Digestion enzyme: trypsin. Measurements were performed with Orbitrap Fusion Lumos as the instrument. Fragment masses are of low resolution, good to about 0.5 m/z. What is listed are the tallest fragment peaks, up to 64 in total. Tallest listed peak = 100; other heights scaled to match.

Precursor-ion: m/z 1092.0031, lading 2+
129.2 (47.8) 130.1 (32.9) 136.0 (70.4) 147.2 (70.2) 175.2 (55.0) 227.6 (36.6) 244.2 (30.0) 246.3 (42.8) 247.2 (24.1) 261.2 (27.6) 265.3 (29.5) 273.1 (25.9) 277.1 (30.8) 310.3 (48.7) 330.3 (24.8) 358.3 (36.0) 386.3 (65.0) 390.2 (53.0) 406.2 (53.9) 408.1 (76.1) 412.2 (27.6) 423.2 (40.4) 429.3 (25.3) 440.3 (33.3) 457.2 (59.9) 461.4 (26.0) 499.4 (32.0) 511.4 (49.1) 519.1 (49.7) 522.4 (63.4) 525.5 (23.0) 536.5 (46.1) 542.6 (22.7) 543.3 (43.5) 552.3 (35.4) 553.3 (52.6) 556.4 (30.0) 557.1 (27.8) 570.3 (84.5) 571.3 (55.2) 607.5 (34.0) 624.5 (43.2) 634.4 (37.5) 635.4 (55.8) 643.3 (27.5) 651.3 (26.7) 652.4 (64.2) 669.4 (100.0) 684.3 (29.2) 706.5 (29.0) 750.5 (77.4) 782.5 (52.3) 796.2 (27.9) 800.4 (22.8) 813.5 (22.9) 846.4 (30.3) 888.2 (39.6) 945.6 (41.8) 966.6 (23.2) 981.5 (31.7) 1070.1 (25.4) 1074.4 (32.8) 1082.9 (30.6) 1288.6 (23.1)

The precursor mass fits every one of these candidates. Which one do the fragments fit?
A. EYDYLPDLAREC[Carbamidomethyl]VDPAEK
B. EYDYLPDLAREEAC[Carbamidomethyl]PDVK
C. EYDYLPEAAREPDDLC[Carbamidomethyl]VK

Best fit: C

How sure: secure, 99%
Fragment annotation:
129.2	y1-H2O
136.0	Y immonium
147.2	y1
246.3	y2
265.3	a2
390.2	b3-H2O
406.2	y3
408.1	b3
519.1	y4
553.3	b4-H2O
634.4	y5
684.3	b5
750.5	y13++
846.4	y7
981.5	b8
1082.9	prec-H2O++